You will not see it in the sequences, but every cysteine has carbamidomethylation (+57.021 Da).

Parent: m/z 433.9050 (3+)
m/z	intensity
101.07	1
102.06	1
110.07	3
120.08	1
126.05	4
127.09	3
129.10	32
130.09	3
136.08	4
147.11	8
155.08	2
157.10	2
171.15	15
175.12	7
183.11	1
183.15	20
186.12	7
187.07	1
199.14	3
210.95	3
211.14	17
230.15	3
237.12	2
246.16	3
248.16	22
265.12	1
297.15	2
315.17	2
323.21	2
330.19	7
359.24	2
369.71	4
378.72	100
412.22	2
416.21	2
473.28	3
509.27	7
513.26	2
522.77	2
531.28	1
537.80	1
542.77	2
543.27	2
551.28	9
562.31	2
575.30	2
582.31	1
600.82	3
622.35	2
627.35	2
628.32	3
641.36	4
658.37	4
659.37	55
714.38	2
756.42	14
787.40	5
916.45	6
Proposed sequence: VVGKEQ(+0.98)GQNLAR
Confidence: 0.65
Alternative assignments: VVGKEQGQ(+0.98)NLAR (0.20); something else (0.15)
Measured neutral mass: 1298.693 Da
Annotation (best match):
- imm(Q), 101.07
- imm(E), 102.06
- a(2), 171.15
- y(1), 175.12
- b(2), 199.14
- y(2), 246.16
- y(3), 359.24
- y(4), 473.28
- y(9)²⁺, 522.77
- y(10)-NH3²⁺, 542.77
- y(10)-NH3²⁺ isotope, 543.27
- y(10)²⁺, 551.28
- y(11)²⁺, 600.82
- y(6), 658.37
- y(7), 787.40
- y(8), 916.45

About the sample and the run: Source organism: Homo sapiens. Experimental condition: strain: primary erythroid progenitor (CFU-E) cells; material: whole cell lysate; clinical group: healthy donor; treatment: unstimulated, growth factor deprived; method: label-free LC-MS/MS, Q Exactive. enzyme=trypsin. How were the ions fragmented? By HCD.